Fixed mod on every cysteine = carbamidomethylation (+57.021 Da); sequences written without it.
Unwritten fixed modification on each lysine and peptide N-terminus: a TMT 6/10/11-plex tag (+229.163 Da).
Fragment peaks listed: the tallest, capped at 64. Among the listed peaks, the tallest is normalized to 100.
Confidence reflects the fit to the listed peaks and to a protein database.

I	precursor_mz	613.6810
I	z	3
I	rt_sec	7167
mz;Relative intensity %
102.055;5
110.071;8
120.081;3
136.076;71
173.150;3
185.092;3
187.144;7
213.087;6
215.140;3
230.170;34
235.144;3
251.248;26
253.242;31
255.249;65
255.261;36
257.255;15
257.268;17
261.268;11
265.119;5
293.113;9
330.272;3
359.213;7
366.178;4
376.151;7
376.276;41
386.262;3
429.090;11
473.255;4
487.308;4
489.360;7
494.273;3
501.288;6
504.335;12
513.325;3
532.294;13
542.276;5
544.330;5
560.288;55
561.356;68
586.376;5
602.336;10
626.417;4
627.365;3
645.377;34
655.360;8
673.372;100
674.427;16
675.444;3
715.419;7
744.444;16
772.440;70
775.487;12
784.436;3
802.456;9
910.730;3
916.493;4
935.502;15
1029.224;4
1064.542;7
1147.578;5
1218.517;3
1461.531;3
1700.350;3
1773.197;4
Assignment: EGGSLVYETLGQK, probability 99%
Calculated mass: 1838.0191 Da
Mass error: +1.1 ppm
Matched intensity: 63%
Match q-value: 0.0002
From protein: Solute carrier family 38 member 4 (A0A3Q2E8X7)
Taxon: Cyprinodon variegatus
Precursor neutral mass: 1838.021 Da
Order taken from the database: T9-L10
Interpreted peaks: 102.055 immonium E | 136.076 immonium Y | 187.144 int TL-CO | 215.140 int TL | 230.170 tag ion | 265.119 int YE-CO | 293.113 int YE | 359.213 b1 | 376.276 y1 | 473.255 b3 | 487.308 y2-NH3 | 504.335 y2 | 532.294 a4 | 542.276 b4-H2O | 544.330 y3-NH3 | 560.288 b4 | 561.356 y3 | 645.377 a5 | 655.360 b5-H2O | 673.372 b5 | 744.444 a6 | 772.440 b6 | 775.487 y5 | 935.502 b7 | 1064.542 b8 | 1147.578 b9-H2O

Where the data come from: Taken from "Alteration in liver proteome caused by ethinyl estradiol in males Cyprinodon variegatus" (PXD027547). The biological source of the sample is Cyprinodon variegatus. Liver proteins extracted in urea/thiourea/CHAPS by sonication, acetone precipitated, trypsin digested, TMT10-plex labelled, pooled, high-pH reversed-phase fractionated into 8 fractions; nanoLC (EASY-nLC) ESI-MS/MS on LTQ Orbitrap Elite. The sample: run type: fraction series; material: liver; sex: male; TMT mix: 5 ethinyl estradiol 100 ng/L pools and 5 solvent control (DMSO) pools; time: 7 days exposure. Digestion: trypsin. Acquisition was done on LTQ Orbitrap Elite.